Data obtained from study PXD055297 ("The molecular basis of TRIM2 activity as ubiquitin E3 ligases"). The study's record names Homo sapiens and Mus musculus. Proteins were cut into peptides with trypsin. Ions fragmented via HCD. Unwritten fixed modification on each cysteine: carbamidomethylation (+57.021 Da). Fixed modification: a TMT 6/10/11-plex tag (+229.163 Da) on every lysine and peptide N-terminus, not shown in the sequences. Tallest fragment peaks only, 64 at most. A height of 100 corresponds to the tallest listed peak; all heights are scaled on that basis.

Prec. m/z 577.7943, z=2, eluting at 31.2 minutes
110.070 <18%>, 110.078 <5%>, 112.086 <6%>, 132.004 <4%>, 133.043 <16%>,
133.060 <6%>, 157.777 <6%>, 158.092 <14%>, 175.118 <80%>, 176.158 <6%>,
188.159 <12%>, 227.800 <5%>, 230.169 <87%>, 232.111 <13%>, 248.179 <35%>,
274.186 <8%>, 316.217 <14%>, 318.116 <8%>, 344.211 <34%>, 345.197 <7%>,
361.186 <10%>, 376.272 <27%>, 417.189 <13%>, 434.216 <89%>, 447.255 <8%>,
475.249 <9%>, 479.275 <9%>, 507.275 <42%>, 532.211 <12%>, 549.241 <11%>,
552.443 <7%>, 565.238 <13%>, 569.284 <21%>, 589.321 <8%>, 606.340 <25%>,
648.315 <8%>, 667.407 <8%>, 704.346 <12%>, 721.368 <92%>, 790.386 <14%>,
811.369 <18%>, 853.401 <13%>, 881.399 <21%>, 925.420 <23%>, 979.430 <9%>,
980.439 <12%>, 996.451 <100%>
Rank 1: NYVDCVR - 0.99
PTMs: only the fixed ones | Theoretical neutral mass: 1153.5753 Da | Mass error: -1.1 ppm | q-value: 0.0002
Fragment annotation: 112.086 is imm(R-NH3), 133.043 is imm(C(cam)), 158.092 is y1-NH3, 175.118 is y1, 230.169 is whole tag, 274.186 is y2, 316.217 is a1, 344.211 is b1, 417.189 is y3-NH3, 434.216 is y3, 479.275 is a2, 507.275 is b2, 532.211 is y4-NH3, 549.241 is y4, 569.284 is p-NH3 2+, 589.321 is b3-NH3, 606.340 is b3, 648.315 is y5, 704.346 is b4-NH3, 721.368 is b4, 811.369 is y6, 853.401 is a5, 881.399 is b5